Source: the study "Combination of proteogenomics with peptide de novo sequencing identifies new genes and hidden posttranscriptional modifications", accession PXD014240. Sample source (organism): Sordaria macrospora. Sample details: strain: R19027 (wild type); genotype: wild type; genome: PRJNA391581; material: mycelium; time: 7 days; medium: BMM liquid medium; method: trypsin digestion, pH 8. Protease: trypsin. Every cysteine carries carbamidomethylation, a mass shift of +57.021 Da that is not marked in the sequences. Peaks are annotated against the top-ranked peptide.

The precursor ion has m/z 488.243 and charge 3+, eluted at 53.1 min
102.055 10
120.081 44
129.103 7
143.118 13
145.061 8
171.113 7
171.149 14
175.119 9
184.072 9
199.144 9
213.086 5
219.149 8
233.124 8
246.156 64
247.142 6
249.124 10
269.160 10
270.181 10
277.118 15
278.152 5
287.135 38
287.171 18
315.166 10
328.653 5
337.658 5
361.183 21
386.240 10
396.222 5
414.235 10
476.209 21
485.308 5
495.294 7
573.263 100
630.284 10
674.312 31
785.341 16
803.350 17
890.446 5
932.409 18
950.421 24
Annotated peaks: y1 +R 175.119 | y2 +A 246.156 | y3 +D 361.183 | y4 +D 476.209 | y5 +P 573.263 | y5^2 287.135 | y6 +T 674.312 | y6^2 337.658 | y7 +E 803.350 | y8 +F 950.421 | b2 +GS 145.061 | b4 +GI 315.166 | b5 +V 414.235 | y6-H2O^2 328.653 | y7-H2O 785.341 | y8-H2O 932.409 | b3-H2O 184.072 | b5-H2O 396.222 | b6-H2O 495.294 | a4 287.171 | a5 386.240 | internal-GI-CO 143.118 | internal-GI 171.113 | internal-VV-CO 171.149 | internal-VV 199.144 | internal-PD 213.086 | internal-VF-CO 219.149 | internal-VF 247.142 | internal-FE-CO 249.124 | internal-GIV 270.181 | internal-FE 277.118 | Imm-E 102.055 | Imm-F 120.081
Possible identities:
- GSGIVVFETPDDAR [0.99]
Modifications: none
Calculated monoisotopic mass: 1461.7100 Da
Protein's organism: Sordaria macrospora